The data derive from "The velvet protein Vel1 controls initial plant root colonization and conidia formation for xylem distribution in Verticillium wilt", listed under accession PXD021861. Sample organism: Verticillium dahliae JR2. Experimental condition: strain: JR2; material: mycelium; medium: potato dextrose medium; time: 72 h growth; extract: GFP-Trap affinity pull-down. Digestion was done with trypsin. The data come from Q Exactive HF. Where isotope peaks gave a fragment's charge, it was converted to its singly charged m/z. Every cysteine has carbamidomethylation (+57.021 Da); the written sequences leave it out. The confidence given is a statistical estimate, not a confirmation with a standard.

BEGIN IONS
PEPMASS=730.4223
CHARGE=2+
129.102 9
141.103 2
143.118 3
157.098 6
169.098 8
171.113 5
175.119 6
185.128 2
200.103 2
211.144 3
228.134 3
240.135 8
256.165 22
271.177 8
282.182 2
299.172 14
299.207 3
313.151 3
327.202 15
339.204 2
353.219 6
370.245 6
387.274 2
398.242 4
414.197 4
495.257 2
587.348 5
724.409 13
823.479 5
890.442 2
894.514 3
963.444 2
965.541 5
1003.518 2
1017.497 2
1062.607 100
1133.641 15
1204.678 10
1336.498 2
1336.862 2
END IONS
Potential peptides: {"GVVAAPAAVHAEVLR": "99%"}
Share of listed intensity explained: 83% | Stretches of unproven order: G1-V2, A11-E12, V13-L14
Identified fragments:
m/z 129.102: a(2)
m/z 141.103: int. AP-CO
m/z 143.118: int. VA-CO
m/z 157.098: b(2)
m/z 169.098: int. AP
m/z 171.113: int. VA
m/z 175.119: y(1)
m/z 240.135: int. AAP
m/z 256.165: b(3)
m/z 271.177: y(2)-NH3
m/z 299.207: a(4)
m/z 327.202: b(4)
m/z 339.204: int. VAAP
m/z 370.245: y(3)-NH3
m/z 387.274: y(3)
m/z 398.242: b(5)
m/z 587.348: y(5)
m/z 724.409: y(6)
m/z 823.479: y(7)
m/z 894.514: y(8)
m/z 965.541: y(9)
m/z 1062.607: y(10)
m/z 1133.641: y(11)
m/z 1204.678: y(12)